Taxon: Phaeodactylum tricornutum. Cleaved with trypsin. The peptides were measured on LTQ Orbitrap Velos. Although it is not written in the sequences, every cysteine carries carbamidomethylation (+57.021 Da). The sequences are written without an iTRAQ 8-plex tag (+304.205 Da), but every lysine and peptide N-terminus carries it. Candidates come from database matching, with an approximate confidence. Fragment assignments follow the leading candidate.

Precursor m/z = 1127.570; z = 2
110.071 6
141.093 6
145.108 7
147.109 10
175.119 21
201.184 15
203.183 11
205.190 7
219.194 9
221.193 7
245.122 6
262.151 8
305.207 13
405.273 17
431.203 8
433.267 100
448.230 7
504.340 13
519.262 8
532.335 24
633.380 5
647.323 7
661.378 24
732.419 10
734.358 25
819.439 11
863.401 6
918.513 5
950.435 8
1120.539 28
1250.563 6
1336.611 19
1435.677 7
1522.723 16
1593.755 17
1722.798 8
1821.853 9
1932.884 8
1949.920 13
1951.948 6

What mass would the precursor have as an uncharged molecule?
Subtract 1.00728 from the m/z and multiply the result by 2: 2253.125 Da.

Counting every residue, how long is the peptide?
The peptide has 18 residues.

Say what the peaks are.
175.12 [y(1)] | 262.15 [y(2)] | 448.23 [y(3)] | 519.26 [y(4)] | 647.32 [y(5)] | 734.36 [y(6)] | 863.40 [y(7)] | 950.44 [y(8)] | 1120.54 [y(10)] | 1336.61 [y(12)] | 1435.68 [y(13)] | 1522.72 [y(14)] | 1593.76 [y(15)] | 1722.80 [y(16)] | 1821.85 [y(17)] | 433.27 [b(1)] | 532.34 [b(2)] | 661.38 [b(3)] | 732.42 [b(4)] | 819.44 [b(5)] | 918.51 [b(6)] | 245.12 [y(2)-NH3] | 431.20 [y(3)-NH3] | 405.27 [a(1)] | 504.34 [a(2)] | 633.38 [a(3)]

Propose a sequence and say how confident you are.
QVEASVSEGLSESQAWSR (0.99)

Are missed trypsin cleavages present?
No, none.

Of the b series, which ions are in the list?
b1, b2, b3, b4, b5 and b6.